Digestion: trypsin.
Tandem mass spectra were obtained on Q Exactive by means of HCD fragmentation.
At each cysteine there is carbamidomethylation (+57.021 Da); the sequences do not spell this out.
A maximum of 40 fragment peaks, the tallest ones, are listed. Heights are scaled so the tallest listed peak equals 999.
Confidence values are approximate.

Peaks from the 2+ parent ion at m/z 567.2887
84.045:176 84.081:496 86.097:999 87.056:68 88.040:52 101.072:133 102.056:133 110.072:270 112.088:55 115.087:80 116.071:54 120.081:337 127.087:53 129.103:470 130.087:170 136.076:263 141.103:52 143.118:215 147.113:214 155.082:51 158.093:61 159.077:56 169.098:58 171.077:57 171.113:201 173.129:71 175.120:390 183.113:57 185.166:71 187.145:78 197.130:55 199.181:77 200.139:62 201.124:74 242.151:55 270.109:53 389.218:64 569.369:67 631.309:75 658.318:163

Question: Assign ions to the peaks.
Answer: y1 = 175.120, immonium F = 120.081, a2 = 143.118, b2 = 171.113, y6 = 658.318, y3 = 389.218, y1-NH3 = 158.093, immonium R-NH3 = 112.088, b3 = 242.151, int. PGD = 270.109, immonium D = 88.040

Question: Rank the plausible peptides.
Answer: VAASFPGDVDR
Probability: 98%